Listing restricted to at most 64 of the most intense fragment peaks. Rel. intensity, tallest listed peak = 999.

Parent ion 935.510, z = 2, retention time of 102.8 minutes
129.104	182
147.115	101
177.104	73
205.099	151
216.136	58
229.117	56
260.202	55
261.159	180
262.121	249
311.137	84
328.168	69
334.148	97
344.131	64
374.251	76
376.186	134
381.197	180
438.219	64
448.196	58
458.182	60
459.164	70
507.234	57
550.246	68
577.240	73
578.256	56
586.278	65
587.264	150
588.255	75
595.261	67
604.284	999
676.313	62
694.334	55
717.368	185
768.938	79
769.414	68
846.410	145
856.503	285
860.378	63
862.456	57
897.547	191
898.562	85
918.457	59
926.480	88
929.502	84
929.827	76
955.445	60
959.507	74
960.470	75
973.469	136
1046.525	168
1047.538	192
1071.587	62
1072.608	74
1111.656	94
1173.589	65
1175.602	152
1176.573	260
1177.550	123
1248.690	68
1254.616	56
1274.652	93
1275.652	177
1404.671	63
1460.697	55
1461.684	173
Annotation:
* 147.115 = y(1)+
* 260.202 = y(2)+
* 374.251 = y(3)+
* 897.547 = y(8)+
* 1111.656 = y(10)+
* 768.938 = y(15)++
* 334.148 = b(2)+
* 860.378 = b(8)+
* 973.469 = b(9)+
* 1254.616 = b(12)+
* 862.456 = b(16)++
* 129.104 = y(1)-H2O+
* 955.445 = b(9)-H2O+
* 926.480 = parent-H2O++
Sequence: FWGSGSHTLPALLENLK
Probability correct: 0.85
Could also be: something unlisted - 0.15
Modified residues: none | Molecular formula: C87H132N22O24 | Share of listed intensity explained: 18% | Bonds covered: 8 of 16 | From protein: Transferrin receptor protein 1 (TFRC, P02786) | Residues: 701-717 | Organism: Homo sapiens | Specificity: one end was not made by the enzyme | Residues the ladder does not order: F1-W2, G3-H7, P10-L12, L13-E14

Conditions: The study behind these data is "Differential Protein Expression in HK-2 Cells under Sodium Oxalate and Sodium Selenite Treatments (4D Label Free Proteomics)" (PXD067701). Taxon: Homo sapiens. Sample details: strain: HK-2; material: cells; treatment: sodium oxalate. The digestion used trypsin. Fragmentation was carried out by HCD, with Q Exactive as the instrument.